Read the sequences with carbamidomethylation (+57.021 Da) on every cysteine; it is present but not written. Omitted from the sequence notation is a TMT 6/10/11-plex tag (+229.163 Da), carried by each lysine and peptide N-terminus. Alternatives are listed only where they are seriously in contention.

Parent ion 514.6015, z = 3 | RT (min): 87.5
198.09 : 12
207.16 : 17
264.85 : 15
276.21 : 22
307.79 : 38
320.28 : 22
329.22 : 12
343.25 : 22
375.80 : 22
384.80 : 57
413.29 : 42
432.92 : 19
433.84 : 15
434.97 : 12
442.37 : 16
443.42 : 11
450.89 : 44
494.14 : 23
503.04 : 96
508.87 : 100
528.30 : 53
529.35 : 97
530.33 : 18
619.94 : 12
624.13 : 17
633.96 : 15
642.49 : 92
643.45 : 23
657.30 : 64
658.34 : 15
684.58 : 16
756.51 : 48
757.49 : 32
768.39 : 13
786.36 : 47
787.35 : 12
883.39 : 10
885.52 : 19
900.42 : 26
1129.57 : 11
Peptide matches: {"IWINEEDHTR": "99%"}
Monoisotopic mass: 1540.7837 Da
Explained intensity: 70%
Taxon: Mus musculus
Neutral mass: 1540.783 Da
Termini: one end was not made by the enzyme
Order not shown by the fragments: none
Ion assignments: 508.87 -> precursor-H2O+++, 529.35 -> b2+, 642.49 -> b3+, 657.30 -> y5+, 528.30 -> y4+, 756.51 -> b4+, 786.36 -> y6+, 450.89 -> y7++, 413.29 -> y3+, 900.42 -> y7+, 643.45 -> b3+ isotope, 276.21 -> y2+, 320.28 -> y5-H2O++, 343.25 -> b1+, 885.52 -> b5+, 530.33 -> b2+ isotope, 207.16 -> y3++, 684.58 -> b9++, 633.96 -> b8++, 658.34 -> y5+ isotope, 264.85 -> y4++, 768.39 -> y6-H2O+, 787.35 -> y6+ isotope, 329.22 -> y5++, 1129.57 -> b7+, 883.39 -> y7-NH3+

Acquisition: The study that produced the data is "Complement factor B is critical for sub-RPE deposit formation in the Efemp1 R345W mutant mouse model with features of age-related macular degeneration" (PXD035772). Organism of origin: Mus musculus. Digestion: trypsin. Acquisition: CID on Orbitrap Fusion Lumos. Fragment m/z values are accurate only to about 0.5.